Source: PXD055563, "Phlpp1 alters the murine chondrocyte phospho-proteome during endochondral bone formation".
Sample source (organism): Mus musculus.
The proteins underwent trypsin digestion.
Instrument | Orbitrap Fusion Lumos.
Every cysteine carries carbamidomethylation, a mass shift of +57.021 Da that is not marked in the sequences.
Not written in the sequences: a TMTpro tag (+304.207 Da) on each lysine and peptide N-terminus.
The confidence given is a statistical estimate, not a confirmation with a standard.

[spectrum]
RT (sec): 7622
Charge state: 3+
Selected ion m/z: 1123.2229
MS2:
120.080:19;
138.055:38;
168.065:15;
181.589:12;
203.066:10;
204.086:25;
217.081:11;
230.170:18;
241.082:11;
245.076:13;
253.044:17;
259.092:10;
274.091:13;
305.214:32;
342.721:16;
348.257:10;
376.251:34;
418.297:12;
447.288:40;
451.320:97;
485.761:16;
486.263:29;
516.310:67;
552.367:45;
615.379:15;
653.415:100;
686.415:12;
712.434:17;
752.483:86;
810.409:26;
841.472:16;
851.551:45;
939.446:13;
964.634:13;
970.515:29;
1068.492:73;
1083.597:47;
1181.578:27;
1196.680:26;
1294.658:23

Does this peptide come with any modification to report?
Yes, it carries phosphorylation on S3.

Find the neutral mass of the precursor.
By the relation M = (m/z − 1.00728) × 3, M is 3366.647 Da.

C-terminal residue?
It is lysine (K).

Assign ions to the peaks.
451.320 is y(1) +K, 552.367 is y(2) +T, 653.415 is y(3) +T, 752.483 is y(4) +V, 851.551 is y(5) +V, 964.634 is y(6) +L, 376.251 is b(1) +A, 447.288 is b(2) +A, 810.409 is b(5) +S[Phospho]PV, 939.446 is b(6) +E, 1068.492 is b(7) +E, 1181.578 is b(8) +L, 1294.658 is b(9) +L, 516.310 is b(3)-H3PO4, 712.434 is b(5)-H3PO4, 841.472 is b(6)-H3PO4, 970.515 is b(7)-H3PO4, 1083.597 is b(8)-H3PO4, 1196.680 is b(9)-H3PO4, 348.257 is a(1), 203.066 is SD internal, 217.081 is ED-CO internal, 241.082 is EE-H2O internal, 245.076 is ED internal, 259.092 is EE internal, 305.214 is intact tag

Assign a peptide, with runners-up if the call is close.
1. AAS[Phospho]PVEELLTMEDEGNSDMLVVTTK | 0.99

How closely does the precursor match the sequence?
Referenced to the computed m/z of 1123.2230, the error is -0.1 ppm.

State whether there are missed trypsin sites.
None.

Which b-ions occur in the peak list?
b1, b2, b5, b6, b7, b8 and b9.